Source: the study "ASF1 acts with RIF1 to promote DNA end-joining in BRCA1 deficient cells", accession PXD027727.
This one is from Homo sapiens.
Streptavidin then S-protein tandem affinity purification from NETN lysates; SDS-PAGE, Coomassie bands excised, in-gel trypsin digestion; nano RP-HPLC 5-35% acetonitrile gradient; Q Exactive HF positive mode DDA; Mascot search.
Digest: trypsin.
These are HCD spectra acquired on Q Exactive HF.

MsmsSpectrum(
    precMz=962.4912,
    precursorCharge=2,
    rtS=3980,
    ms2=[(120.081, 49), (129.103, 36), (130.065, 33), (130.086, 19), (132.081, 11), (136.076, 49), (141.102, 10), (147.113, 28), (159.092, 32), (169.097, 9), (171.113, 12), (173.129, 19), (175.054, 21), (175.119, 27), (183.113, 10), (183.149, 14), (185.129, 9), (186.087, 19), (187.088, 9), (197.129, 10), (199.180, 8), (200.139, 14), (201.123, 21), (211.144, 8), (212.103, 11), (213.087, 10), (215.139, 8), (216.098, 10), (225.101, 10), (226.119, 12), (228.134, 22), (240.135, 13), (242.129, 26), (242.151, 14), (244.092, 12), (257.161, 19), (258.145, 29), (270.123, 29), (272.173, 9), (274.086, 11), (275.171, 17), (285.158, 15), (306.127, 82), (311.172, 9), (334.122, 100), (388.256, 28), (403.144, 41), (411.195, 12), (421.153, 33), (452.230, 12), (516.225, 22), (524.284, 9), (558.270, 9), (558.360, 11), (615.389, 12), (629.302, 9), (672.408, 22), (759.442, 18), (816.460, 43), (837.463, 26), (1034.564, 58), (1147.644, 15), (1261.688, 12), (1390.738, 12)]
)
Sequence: M(+15.99)WSIENIAFGSGGGLLQK, very high
Mods: oxidation on M1
Intensity explained: 69%
Cleavages seen: 14 of 17
Protein's organism: Homo sapiens
Precursor neutral mass: 1922.968 Da
Ions assigned: 120.081 = F immonium, 129.103 = y1-H2O, 130.086 = y1-NH3, 147.113 = y1, 159.092 = W immonium, 171.113 = int. GL, 173.129 = int. SI-CO, 183.113 = int. SI-H2O, 185.129 = int. IA, 200.139 = int. NI-CO, 201.123 = int. SI, 216.098 = int. EN-CO, 228.134 = int. NI, 242.151 = int. LQ, 244.092 = int. EN, 257.161 = y2-H2O, 258.145 = y2-NH3, 270.123 = b2-CH4SO, 275.171 = y2, 285.158 = int. GGGL, 306.127 = a2, 334.122 = b2, 388.256 = y3, 403.144 = b3-H2O, 421.153 = b3, 516.225 = b4-H2O, 558.360 = y5, 615.389 = y6, 672.408 = y7, 759.442 = y8, 816.460 = y9, 1034.564 = y11, 1147.644 = y12, 1261.688 = y13, 1390.738 = y14